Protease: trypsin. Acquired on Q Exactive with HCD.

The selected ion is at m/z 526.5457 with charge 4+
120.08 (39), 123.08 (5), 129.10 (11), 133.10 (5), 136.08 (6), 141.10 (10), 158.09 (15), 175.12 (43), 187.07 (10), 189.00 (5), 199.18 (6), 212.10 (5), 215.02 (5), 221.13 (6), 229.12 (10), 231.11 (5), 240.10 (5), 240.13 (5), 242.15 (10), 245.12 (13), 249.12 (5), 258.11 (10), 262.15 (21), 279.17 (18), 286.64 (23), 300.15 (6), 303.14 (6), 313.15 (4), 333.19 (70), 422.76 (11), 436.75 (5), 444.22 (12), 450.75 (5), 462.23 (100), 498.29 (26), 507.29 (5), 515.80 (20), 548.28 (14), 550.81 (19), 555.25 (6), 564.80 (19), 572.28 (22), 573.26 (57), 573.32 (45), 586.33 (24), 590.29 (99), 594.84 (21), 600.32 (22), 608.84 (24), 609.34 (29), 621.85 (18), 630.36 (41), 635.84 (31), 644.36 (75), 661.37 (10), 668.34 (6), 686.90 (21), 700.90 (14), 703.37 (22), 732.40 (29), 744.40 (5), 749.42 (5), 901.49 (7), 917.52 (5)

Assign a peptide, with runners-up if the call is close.
YRIDLAK[Carbamidomethyl]LDAALLQEASR
Probability correct: 90%
Next best: none close

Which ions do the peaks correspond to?
m/z 136.08: immonium Y
m/z 158.09: y1-NH3+
m/z 175.12: y1+
m/z 187.07: internal DA
m/z 229.12: internal ID
m/z 240.10: internal QE-H2O
m/z 242.15: internal LQ
m/z 245.12: y2-NH3+
m/z 258.11: internal QE
m/z 262.15: y2+
m/z 286.64: y5-H2O++
m/z 300.15: internal DLA
m/z 303.14: b2-NH3+
m/z 333.19: y3+
m/z 444.22: y4-H2O+
m/z 450.75: b7-NH3++
m/z 462.23: y4+
m/z 507.29: b8-NH3++
m/z 515.80: b8++
m/z 548.28: b4+
m/z 564.80: b9-NH3++
m/z 572.28: y5-H2O+
m/z 573.26: y5-NH3+
m/z 573.32: b9++
m/z 590.29: y5+
m/z 600.32: b10-NH3++
m/z 608.84: b10++
m/z 609.34: b10++ 13C
m/z 635.84: b11-NH3++
m/z 644.36: b11++
m/z 661.37: b5+
m/z 700.90: b12++
m/z 703.37: y6+
m/z 732.40: b6+
m/z 917.52: b7+